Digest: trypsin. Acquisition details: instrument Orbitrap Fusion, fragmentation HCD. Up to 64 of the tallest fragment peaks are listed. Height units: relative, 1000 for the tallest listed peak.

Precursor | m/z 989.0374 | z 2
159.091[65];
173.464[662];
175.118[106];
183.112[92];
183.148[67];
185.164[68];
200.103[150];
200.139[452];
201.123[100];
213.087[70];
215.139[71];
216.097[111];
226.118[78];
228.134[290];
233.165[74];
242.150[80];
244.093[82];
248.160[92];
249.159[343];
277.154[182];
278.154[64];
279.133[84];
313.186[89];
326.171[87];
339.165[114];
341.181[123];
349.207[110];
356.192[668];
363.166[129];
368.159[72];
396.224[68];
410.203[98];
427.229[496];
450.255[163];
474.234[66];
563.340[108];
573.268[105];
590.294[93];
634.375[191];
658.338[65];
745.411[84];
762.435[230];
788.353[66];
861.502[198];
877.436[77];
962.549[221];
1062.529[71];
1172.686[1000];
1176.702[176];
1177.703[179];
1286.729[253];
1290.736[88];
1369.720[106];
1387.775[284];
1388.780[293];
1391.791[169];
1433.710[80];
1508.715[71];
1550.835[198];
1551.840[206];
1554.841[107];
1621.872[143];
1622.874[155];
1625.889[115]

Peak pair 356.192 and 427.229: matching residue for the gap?
Spacing 71.037 -> alanine (A), residue mass 71.037.

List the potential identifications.
1. NLQAYTNPLTVQALTTTK (prob. 0.99)

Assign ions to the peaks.
183.112 [int TV-18]; 200.103 [int QA]; 200.139 [a(2)]; 201.123 [int TV]; 215.139 [int LT]; 216.097 [int TN]; 228.134 [b(2)]; 242.150 [int LQ]; 248.160 [y(2)]; 313.186 [int LQA]; 339.165 [b(3)-17]; 349.207 [y(3)]; 356.192 [b(3)]; 363.166 [int QAY]; 410.203 [b(4)-17]; 427.229 [b(4)]; 450.255 [y(4)]; 563.340 [y(5)]; 573.268 [b(5)-17]; 590.294 [b(5)]; 634.375 [y(6)]; 745.411 [y(7)-17]; 762.435 [y(7)]; 788.353 [b(7)-17]; 861.502 [y(8)]; 962.549 [y(9)]; 1172.686 [y(11)]; 1286.729 [y(12)]; 1387.775 [y(13)]; 1388.780 [y(13) iso1]; 1550.835 [y(14)]; 1551.840 [y(14) iso1]; 1621.872 [y(15)]; 1622.874 [y(15) iso1]

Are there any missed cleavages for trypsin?
None were missed.

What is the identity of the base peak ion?
At m/z 1172.686 the ion is y(11), which denotes the last 11 residues (PLTVQALTTTK), charge 1+.